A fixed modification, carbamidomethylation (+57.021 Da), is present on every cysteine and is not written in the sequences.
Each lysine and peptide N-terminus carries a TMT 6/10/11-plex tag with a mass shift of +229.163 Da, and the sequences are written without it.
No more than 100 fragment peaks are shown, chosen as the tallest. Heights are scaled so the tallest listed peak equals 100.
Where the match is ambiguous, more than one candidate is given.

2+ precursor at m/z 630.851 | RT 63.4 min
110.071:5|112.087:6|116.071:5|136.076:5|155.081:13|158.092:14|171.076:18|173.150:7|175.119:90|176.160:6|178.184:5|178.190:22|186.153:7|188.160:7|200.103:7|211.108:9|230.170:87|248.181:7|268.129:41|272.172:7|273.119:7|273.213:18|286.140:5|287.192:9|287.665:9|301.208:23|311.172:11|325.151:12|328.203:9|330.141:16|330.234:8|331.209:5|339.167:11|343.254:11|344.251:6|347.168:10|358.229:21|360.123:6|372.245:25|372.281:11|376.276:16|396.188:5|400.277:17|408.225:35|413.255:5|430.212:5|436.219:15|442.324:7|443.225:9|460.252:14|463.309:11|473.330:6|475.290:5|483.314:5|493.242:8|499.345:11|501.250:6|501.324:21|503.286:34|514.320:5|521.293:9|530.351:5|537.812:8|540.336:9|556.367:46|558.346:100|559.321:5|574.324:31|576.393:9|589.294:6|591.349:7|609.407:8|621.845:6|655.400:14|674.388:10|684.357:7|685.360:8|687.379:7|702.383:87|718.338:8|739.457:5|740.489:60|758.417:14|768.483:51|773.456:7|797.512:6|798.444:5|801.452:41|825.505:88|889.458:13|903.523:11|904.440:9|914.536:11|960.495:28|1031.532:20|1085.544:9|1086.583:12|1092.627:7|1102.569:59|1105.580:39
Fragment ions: y1 175.119 | y3 347.168 | y4 460.252 | y5 559.321 | y6 687.379 | y7 758.417 | y8 889.458 | y9 960.495 | b1 301.208 | b2 372.245 | b3 503.286 | b4 574.324 | b5 702.383 | b6 801.452 | b7 914.536 | b9 1086.583 | y1-NH3 158.092 | y2-NH3 273.119 | y3-NH3 330.141 | y4-NH3 443.225 | b5-NH3 685.360 | a1 273.213 | a2 344.251 | a3 475.290 | a5 674.388 | a6 773.456 | parent-H2O^2+ 621.845 | int. IGD 286.140 | int. MAQV 430.212 | imm. R-NH3 112.087 | tag ion 230.170
Interpretation: AAMAQVIGDR
Confidence: confident, 99%
Theoretical neutral mass: 1259.6859 Da; Share of listed intensity explained: 38%; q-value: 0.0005; Precursor neutral mass: 1259.687 Da; Order taken from the database: G8-D9

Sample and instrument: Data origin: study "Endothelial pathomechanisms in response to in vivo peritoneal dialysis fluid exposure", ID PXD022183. The sample originates from Homo sapiens. The peptides come from proteins digested with trypsin. Spectra from Q Exactive, fragmentation method HCD.